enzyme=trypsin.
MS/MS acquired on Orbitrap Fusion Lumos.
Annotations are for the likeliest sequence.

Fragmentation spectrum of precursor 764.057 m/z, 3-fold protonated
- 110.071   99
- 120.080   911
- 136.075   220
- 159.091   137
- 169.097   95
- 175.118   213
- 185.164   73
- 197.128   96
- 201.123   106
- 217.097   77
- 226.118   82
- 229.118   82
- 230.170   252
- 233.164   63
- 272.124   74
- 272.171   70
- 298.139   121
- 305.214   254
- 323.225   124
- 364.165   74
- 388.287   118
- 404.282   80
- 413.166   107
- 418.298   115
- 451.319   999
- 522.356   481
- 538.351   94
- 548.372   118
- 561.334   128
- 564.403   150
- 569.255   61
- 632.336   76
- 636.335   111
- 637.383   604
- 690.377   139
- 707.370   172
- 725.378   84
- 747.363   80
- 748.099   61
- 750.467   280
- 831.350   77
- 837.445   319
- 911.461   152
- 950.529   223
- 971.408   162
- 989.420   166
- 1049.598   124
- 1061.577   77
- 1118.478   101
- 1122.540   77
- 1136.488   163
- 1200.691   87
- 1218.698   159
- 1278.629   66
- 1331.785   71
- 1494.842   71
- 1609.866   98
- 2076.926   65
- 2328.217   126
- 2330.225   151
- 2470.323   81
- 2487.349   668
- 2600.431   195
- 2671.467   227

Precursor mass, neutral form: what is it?
The m/z less the proton mass (1.00728), all multiplied by 3, is 2289.149 Da.

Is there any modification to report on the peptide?
Yes, the peptide bears a TMTpro tag on K19.

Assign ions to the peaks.
451.319: y1 +K(+304.21)
522.356: y2 +A
637.383: y3 +D
750.467: y4 +I
272.124: b3 +VGD
569.255: b6 +PAE
831.350: b8 +DF
989.420: b10 +GT
1136.488: b11 +F
971.408: b10-H2O
1118.478: b11-H2O
298.139: internal PAE
413.166: internal DPAE
120.080: immonium F
305.214: intact tag

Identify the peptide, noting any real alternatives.
VGDPAEDFGTFFSAVIDAK(+304.21) - confident, 99%

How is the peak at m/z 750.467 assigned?
The peak at m/z 750.467 comes from y4, that is, the last 4 residues (IDAK), charge 1+.

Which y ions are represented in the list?
y1, y2, y3 and y4.